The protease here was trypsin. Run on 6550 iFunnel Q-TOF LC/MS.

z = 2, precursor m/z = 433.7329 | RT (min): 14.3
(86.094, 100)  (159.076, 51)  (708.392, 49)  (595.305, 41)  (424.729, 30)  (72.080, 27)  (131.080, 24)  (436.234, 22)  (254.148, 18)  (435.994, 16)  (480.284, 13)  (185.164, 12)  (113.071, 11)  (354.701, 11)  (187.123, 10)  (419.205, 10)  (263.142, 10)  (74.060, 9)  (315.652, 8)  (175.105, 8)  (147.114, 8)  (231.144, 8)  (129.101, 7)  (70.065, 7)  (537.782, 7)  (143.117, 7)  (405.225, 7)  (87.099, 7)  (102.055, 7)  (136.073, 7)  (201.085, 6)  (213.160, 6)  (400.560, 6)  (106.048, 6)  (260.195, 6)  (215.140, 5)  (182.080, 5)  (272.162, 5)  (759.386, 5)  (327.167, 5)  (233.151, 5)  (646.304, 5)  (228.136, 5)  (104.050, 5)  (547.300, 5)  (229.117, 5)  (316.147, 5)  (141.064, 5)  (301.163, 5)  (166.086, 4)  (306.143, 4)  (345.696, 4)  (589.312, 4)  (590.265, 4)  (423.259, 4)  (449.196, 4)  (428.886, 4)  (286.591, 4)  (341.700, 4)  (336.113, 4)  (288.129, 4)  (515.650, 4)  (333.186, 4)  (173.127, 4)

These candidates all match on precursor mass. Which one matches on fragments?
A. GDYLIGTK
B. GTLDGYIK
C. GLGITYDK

B, which is GTLDGYIK.

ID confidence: 0.99
Fragment matches:
86.094,immonium L/I
159.076,b2
708.392,y6
595.305,y5
424.729,precursor-H2O^2
131.080,a2
254.148,b3-H2O
480.284,y4
354.701,y6^2
74.060,immonium T
147.114,y1
129.101,y1-H2O
405.225,y7^2
87.099,immonium L/I+i
136.073,immonium Y
260.195,y2
215.140,internal-TL
272.162,b3
229.117,internal-LD
141.064,b2-H2O
345.696,y6-H2O^2
423.259,y3